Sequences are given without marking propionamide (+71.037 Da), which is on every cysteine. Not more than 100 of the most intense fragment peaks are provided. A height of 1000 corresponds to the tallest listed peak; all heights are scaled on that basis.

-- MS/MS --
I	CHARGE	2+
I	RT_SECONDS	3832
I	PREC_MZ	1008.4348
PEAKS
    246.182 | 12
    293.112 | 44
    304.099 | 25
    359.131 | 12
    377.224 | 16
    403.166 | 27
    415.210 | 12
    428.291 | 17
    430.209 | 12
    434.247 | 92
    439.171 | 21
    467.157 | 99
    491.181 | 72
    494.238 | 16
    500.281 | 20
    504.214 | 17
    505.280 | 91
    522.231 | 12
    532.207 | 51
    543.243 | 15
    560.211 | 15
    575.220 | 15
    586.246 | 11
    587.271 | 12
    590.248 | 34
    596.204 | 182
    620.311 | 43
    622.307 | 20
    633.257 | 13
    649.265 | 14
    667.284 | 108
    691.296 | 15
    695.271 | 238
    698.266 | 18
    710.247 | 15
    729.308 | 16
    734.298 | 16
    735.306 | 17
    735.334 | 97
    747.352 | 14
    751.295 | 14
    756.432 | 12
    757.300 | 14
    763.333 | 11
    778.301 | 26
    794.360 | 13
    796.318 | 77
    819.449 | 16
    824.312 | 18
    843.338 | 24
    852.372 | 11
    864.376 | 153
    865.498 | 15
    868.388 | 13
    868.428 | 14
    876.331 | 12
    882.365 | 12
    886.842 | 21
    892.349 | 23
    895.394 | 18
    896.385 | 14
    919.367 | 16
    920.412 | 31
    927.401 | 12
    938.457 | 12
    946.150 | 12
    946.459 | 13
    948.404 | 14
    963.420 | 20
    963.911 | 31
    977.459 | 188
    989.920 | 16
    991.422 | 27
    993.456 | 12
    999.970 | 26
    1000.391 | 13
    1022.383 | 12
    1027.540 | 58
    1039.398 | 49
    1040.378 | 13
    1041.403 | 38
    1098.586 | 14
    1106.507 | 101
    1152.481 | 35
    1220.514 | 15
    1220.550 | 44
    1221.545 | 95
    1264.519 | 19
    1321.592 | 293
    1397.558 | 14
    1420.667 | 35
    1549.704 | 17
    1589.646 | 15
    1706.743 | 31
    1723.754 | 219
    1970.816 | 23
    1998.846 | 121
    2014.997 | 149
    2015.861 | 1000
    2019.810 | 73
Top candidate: YECEVTNELEDDAGMVK [99%]
Modified residues: only the fixed ones
Chemical formula: C83H130N20O34S2
Explained intensity: 67%
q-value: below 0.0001
Protein match: Hyaluronan and proteoglycan link protein 4 (HAPLN4, Q86UW8)
Location: 141-157
Species: Homo sapiens
Neutral mass: 2014.855 Da
Order not fixed by the main ion series: Y1-E2, V16-K17
Peak labels: 246.182: y2 +VK; 377.224: y3 +M; 434.247: y4 +G; 505.280: y5 +A; 620.311: y6 +D; 735.334: y7 +D; 864.376: y8 +E; 977.459: y9 +L; 1106.507: y10 +E; 1220.550: y11 +N; 1321.592: y12 +T; 1420.667: y13 +V; 1549.704: y14 +E; 1723.754: y15 +C; 293.112: b2 +YE; 467.157: b3 +C; 596.204: b4 +E; 695.271: b5 +V; 796.318: b6 +T; 1039.398: b8 +NE; 1152.481: b9 +L; 1706.743: y15-NH3; 778.301: b6-H2O; 892.349: b7-H2O; 1022.383: b8-NH3; 1264.519: b10-NH3; 439.171: a3; 2015.861: p; 304.099: int EC; 403.166: int CEV; 504.214: int CEVT; 532.207: int ECEV

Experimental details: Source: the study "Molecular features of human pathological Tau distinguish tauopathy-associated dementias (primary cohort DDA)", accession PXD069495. The biological material was derived from Homo sapiens. The sample: material: cerebral cortex; clinical group: Alzheimer disease; extract: sarkosyl-insoluble fraction. Digestion protease: trypsin. Data acquired on timsTOF Pro.